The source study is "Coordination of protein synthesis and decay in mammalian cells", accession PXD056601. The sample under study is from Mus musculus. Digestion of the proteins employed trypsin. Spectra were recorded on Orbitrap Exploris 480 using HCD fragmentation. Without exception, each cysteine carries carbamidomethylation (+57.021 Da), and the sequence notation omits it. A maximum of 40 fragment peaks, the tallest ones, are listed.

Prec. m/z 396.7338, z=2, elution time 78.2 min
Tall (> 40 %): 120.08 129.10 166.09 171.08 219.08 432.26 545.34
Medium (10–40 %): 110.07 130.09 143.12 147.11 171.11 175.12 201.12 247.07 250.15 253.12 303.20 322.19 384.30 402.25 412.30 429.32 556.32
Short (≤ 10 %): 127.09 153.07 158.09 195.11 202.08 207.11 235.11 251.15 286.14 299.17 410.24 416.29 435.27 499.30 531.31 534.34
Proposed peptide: KLGIQSF
How sure: fairly confident
Not ruled out: none close
Chemical formula: C37H61N9O10
Mass error: -1.4 ppm
Matched intensity: 25%
Cleavages seen: 3 of 6
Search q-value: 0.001
Protein match: Hematopoietic progenitor cell antigen CD34 (Cd34, Q64314)
Protein positions: 266-272
Protein's organism: Mus musculus
Precursor neutral mass: 791.453 Da
Specificity: one end was not made by the enzyme
Order not fixed by the main ion series: K1-I4
Peak assignments: y1 at 166.09 | y2 at 253.12 | b4 at 412.30 | y2-H2O at 235.11 | a4 at 384.30 | internal GIQ at 299.17 | F immonium at 120.08